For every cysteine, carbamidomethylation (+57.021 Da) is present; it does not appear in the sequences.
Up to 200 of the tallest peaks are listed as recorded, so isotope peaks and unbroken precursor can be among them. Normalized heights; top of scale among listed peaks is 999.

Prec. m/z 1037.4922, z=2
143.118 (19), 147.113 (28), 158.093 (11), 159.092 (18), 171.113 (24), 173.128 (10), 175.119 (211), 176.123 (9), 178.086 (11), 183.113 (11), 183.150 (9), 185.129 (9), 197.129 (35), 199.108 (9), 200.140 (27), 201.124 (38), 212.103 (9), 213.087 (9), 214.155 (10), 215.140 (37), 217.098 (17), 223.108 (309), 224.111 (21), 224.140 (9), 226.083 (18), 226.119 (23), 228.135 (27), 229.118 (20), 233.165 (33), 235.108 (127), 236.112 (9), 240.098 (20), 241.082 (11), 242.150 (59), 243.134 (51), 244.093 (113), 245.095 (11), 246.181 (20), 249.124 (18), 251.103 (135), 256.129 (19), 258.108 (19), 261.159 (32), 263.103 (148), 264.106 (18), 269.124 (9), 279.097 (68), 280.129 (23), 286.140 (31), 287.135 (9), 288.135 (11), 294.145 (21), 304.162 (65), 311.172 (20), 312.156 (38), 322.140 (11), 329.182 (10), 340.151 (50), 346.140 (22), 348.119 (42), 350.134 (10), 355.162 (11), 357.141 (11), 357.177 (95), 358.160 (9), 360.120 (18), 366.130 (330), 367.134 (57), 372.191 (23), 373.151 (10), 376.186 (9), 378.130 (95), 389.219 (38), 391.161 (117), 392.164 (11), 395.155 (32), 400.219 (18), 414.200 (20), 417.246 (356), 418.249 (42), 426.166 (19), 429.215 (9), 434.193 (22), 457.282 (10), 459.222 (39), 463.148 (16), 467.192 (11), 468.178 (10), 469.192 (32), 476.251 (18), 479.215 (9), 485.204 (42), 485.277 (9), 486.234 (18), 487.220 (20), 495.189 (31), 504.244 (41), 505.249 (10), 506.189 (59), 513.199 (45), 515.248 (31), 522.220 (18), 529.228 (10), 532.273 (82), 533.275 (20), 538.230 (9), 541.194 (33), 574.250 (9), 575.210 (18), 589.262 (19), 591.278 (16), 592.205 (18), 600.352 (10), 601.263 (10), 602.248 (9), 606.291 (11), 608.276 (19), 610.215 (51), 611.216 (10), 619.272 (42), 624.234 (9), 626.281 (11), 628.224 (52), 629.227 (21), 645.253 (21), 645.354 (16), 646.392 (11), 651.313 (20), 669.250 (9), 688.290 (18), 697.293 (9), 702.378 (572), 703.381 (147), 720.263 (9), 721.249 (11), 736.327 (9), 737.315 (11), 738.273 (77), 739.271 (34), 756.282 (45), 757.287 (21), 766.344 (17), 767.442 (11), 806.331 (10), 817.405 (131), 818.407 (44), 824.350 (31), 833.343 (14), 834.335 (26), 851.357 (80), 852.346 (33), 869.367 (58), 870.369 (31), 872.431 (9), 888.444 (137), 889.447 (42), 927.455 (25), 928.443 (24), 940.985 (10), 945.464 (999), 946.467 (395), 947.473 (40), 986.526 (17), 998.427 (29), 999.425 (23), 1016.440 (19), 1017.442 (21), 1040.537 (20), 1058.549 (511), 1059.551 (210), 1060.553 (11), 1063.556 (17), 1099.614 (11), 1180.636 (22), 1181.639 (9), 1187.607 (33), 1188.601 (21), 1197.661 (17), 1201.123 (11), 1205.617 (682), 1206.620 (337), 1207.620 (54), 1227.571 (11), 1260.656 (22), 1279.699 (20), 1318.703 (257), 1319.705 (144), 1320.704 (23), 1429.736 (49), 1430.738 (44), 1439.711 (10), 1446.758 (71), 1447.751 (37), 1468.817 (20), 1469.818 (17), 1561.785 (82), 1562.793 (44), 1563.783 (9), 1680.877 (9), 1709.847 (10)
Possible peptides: {"SYDFDQLFIGADGIDLER": 0.99}
Formula: C93H136N22O32 | Calculated mass: 2072.9691 Da | Intensity explained: 85% | Bond coverage: 16 of 17 | Protein: Glucitol operon repressor (VSAL_I2823, B6EN89) | Observed mass: 2072.970 Da
What each peak is:
m/z 143.118: int. IG-CO
m/z 158.093: y1-NH3
m/z 171.113: int. IG
m/z 175.119: y1
m/z 176.123: y1 13C
m/z 201.124: int. ID-CO
m/z 214.155: int. QL-CO
m/z 215.140: int. LE-CO
m/z 223.108: a2
m/z 224.111: a2 13C
m/z 229.118: int. ID
m/z 233.165: int. LF-CO
m/z 235.108: int. DF-CO
m/z 236.112: int. DF-CO 13C
m/z 242.150: int. QL
m/z 243.134: int. LE
m/z 244.093: int. DQ
m/z 245.095: int. DQ 13C
m/z 251.103: b2
m/z 261.159: int. LF
m/z 263.103: int. DF
m/z 264.106: int. DF 13C
m/z 279.097: int. YD
m/z 286.140: int. DGI
m/z 287.135: y2-NH3
m/z 304.162: y2
m/z 340.151: int. DLE-H2O
m/z 348.119: b3-H2O
m/z 357.177: int. DQL
m/z 358.160: int. DLE
m/z 366.130: b3
m/z 367.134: b3 13C
m/z 378.130: int. DFD
m/z 389.219: int. QLF
m/z 391.161: int. FDQ
m/z 392.164: int. FDQ 13C
m/z 400.219: y3-NH3
m/z 417.246: y3
m/z 418.249: y3 13C
m/z 426.166: int. YDF
m/z 485.204: a4
m/z 495.189: b4-H2O
m/z 504.244: int. FDQL
m/z 505.249: int. FDQL 13C
m/z 506.189: int. DFDQ
m/z 513.199: b4
m/z 515.248: y4-NH3
m/z 532.273: y4
m/z 533.275: y4 13C
m/z 541.194: int. YDFD
m/z 610.215: b5-H2O
m/z 611.216: b5-H2O 13C
m/z 628.224: b5
m/z 629.227: b5 13C
m/z 645.354: y5
m/z 702.378: y6
m/z 703.381: y6 13C
m/z 738.273: b6-H2O
m/z 739.271: b6-H2O 13C
m/z 756.282: b6
m/z 757.287: b6 13C
m/z 817.405: y7
m/z 818.407: y7 13C
m/z 851.357: b7-H2O
m/z 852.346: b7-NH3
m/z 869.367: b7
m/z 870.369: b7 13C
m/z 888.444: y8
m/z 889.447: y8 13C
m/z 927.455: y9-H2O
m/z 928.443: y9-NH3
m/z 945.464: y9
m/z 946.467: y9 13C
m/z 947.473: y9 13C2
m/z 998.427: b8-H2O
m/z 999.425: b8-H2O 13C
m/z 1016.440: b8
m/z 1017.442: b8 13C
m/z 1040.537: y10-H2O
m/z 1058.549: y10
m/z 1059.551: y10 13C
m/z 1060.553: y10 13C2
m/z 1187.607: y11-H2O
m/z 1188.601: y11-H2O 13C
m/z 1205.617: y11
m/z 1206.620: y11 13C
m/z 1207.620: y11 13C2
m/z 1318.703: y12
m/z 1319.705: y12 13C
m/z 1320.704: y12 13C2
m/z 1429.736: y13-NH3
m/z 1430.738: y13-NH3 13C
m/z 1446.758: y13
m/z 1447.751: y13 13C
m/z 1561.785: y14
m/z 1562.793: y14 13C
m/z 1563.783: y14 13C2

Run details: Sample organism: Aliivibrio salmonicida LFI1238. Recorded for this sample: strain: LFI1238; medium: minimal medium with 1% beta-chitin as sole carbon source; time: mid-exponential phase. Digest: trypsin. Peptides were fragmented with HCD and the spectra were recorded on Q Exactive.